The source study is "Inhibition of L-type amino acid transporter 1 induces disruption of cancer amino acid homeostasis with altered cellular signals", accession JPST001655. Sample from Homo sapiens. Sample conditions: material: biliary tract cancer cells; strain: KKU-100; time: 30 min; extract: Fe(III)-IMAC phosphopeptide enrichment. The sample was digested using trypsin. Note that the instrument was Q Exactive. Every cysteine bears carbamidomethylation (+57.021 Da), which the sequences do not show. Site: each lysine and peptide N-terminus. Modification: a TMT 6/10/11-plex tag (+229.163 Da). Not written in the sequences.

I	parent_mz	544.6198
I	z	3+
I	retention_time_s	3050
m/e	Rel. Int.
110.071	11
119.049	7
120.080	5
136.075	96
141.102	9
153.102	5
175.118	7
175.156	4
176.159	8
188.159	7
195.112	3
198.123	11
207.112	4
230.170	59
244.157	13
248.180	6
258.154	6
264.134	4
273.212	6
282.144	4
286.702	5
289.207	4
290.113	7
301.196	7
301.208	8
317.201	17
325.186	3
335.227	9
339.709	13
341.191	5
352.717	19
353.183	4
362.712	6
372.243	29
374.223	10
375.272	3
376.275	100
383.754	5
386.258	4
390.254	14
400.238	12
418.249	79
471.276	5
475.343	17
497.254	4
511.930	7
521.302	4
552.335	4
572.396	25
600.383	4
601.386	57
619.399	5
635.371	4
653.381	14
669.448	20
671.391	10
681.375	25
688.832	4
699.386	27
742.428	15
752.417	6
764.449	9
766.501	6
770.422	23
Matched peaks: {"y1": 376.275, "y2": 475.343, "b1": 317.201, "b2": 418.249, "b5": 699.386, "b6": 770.422, "y4-H3PO4": 601.386, "y4-H3PO4^2+": 301.196, "y5-H3PO4": 764.449, "b2-H2O": 400.238, "b5-H2O": 681.375, "b6-H2O": 752.417, "a1": 289.207, "a2": 390.254, "a5": 671.391, "a6": 742.428, "PP internal": 195.112, "PPS-H2O internal": 264.134, "PPS internal": 282.144, "PPSA internal": 353.183, "imm. Y": 136.075, "tag ion": 230.170}
ID: STPPSAYGS[Phospho]VK
ID confidence: confident, 99%
Modifications: phosphorylation on S9
Precursor mass error: +0.1 ppm
Backbone bonds with an ion: 6 of 10
Neutral mass: 1630.838 Da